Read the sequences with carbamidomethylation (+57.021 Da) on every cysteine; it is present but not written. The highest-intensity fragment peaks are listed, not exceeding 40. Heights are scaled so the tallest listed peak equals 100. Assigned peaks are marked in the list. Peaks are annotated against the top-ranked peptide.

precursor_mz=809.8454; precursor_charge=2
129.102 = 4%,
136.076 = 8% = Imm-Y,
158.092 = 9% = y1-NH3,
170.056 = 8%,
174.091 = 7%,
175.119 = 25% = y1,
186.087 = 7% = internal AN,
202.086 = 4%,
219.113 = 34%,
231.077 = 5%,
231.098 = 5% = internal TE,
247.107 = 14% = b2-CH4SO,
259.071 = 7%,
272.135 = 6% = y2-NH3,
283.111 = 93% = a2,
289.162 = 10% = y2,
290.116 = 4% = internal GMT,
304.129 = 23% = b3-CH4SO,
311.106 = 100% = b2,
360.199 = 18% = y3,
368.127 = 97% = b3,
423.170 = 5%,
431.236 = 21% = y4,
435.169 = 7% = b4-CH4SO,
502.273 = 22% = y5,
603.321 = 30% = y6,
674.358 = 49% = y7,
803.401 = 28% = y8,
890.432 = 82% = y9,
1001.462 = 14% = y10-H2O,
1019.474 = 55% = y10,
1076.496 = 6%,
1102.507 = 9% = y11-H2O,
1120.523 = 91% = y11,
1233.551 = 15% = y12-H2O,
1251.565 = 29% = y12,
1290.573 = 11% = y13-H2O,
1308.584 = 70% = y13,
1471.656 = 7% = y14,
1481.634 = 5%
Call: M[+15.9949]YGMTESEATAAANR
Estimated confidence: secure, 99%
Modified residues: oxidation on M1
Elemental formula: C64H103N19O26S2
Calculated monoisotopic mass: 1617.6763 Da
From protein: SFRICE_010949 (LOC118282395, A0A2H1V995)
Residues: 89-103
Order not shown by the fragments: none

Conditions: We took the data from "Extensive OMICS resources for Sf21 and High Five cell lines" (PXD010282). Organisms in this study: Spodoptera frugiperda and Trichoplusia ni. Experimental condition: strain: Sf21; material: cells; extract: tryptic peptides, high pH reversed-phase prefractionated; method: MaxQuant Andromeda peak list, HCD FTMS. The peptides come from proteins digested with trypsin. Where isotope peaks gave a fragment's charge, it was converted to its singly charged m/z.